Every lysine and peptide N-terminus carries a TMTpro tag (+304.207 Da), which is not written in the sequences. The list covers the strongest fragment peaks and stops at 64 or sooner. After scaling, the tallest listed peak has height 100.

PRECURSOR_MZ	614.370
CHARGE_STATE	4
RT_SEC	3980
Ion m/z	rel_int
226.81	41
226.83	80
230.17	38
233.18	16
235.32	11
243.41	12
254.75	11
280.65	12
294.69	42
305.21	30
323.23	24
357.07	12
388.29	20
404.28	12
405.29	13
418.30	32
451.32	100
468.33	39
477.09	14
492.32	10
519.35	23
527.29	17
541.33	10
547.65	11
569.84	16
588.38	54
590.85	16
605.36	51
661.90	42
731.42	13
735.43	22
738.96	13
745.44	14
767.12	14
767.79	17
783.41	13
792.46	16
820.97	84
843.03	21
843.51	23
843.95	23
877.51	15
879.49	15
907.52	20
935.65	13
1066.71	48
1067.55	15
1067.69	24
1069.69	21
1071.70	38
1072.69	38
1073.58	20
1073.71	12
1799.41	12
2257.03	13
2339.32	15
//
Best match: QKESGAIFNGIIHK
Confidence in the match: 0.99
Other possibilities: none found
Modifications: only the fixed ones; Intensity explained: 34%; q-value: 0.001; Neutral mass: 2453.451 Da; Order not fixed by the main ion series: Q1-S4
Labelled peaks:
mz,ion
451.32,y1
588.38,y2
294.69,y2²⁺
541.33,b4²⁺
569.84,b5²⁺
605.36,b6²⁺
661.90,b7²⁺
735.43,b8²⁺
792.46,b9²⁺
820.97,b10²⁺
877.51,b11²⁺
305.21,intact tag

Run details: Digestion protease: trypsin. These spectra were measured on Orbitrap Fusion Lumos.